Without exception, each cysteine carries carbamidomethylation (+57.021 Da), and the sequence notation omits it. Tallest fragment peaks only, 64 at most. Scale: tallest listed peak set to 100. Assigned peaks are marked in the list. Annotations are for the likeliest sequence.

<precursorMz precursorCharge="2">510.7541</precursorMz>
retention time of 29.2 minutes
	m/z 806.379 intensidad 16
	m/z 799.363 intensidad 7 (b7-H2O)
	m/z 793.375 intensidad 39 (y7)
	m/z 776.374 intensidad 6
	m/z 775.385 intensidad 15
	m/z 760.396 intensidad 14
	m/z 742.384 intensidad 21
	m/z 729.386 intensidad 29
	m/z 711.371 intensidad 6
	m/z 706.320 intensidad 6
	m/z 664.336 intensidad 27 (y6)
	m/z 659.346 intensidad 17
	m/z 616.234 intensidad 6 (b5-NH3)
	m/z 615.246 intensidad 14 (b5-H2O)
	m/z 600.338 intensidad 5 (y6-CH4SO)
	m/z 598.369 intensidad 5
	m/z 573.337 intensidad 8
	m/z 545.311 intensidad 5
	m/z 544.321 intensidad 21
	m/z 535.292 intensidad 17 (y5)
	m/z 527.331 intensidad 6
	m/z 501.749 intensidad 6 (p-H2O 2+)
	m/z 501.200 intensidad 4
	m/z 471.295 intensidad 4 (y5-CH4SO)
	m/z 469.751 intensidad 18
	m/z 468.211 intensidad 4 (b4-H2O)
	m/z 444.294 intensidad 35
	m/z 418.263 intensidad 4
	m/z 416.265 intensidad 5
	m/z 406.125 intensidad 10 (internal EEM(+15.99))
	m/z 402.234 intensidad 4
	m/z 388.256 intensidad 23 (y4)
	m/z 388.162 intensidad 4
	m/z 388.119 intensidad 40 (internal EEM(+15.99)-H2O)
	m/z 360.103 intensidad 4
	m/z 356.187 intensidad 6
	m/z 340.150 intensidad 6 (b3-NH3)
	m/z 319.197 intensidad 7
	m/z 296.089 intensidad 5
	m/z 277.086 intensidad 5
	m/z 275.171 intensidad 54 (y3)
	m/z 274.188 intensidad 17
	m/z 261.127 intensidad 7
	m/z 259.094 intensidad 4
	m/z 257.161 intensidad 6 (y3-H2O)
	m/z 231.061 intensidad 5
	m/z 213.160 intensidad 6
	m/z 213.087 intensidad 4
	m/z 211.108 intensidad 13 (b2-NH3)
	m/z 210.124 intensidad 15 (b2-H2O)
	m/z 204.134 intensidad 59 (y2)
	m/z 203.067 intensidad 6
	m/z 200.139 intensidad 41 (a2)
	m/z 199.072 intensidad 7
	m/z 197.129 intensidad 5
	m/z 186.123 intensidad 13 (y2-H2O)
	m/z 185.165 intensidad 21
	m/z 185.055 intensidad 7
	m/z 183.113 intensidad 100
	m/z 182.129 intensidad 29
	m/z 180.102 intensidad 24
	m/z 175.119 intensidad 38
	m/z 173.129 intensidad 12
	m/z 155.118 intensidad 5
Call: QVEEM(+15.99)LAGK 0.99
Mods: oxidation on M5 | Molecular formula: C42H73N11O16S | Explained intensity: 42% | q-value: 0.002 | From protein: Synthase of ATP synthase (THAPSDRAFT_29359, B8C8L2) | Observed mass: 1019.494 Da

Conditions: Log-phase biomass pooled from duplicate cultures; SDS/HEPES lysis, DTT/iodoacetamide, magnetic bead (SP3-like) cleanup, overnight trypsin digestion; reverse-phase LC-MS/MS on a Q Exactive, technical triplicate injections, spectral counting. The sample: organism: Thalassiosira pseudonana; strain: CCMP1335; material: whole cells; treatment: cobalt added (no zinc); time: log phase; medium: EDTA-buffered trace metal seawater medium. Enzyme used for proteolysis: trypsin. Source instrument: Q Exactive.